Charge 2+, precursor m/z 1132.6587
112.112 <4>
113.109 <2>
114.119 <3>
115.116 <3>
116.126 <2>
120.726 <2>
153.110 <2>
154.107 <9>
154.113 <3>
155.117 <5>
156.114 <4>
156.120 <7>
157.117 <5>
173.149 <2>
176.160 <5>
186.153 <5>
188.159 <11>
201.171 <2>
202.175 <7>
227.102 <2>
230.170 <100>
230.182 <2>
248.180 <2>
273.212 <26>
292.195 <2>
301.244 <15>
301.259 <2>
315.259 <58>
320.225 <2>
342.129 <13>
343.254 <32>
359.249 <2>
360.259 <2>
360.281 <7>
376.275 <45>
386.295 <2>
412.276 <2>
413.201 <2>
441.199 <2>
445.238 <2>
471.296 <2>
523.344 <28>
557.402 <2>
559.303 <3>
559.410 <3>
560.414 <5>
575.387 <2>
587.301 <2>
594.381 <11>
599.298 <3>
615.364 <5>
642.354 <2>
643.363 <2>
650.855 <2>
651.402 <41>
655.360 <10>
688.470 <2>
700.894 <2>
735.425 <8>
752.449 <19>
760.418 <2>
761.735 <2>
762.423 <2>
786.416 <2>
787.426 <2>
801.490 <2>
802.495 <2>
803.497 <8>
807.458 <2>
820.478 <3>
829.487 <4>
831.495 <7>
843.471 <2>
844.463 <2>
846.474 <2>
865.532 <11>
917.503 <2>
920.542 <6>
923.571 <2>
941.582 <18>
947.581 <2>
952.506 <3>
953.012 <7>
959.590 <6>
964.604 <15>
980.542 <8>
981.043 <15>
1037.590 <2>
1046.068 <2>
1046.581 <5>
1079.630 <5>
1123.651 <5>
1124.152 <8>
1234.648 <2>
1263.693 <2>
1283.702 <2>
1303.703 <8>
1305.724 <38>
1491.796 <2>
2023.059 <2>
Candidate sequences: none found
Observed mass: 2263.303 Da

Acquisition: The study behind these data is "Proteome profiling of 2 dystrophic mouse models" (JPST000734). The sample derives from Mus musculus. The sample: strain: C57BL/6 background; material: tibialis anterior muscle; health: mixed: healthy and Duchenne muscular dystrophy models; multiplexed genotypes: wild type, mdx, mdx52 (3 mice each); fraction: IEF fraction 59. Digestion enzyme: trypsin. Run on Q Exactive, fragmented with HCD.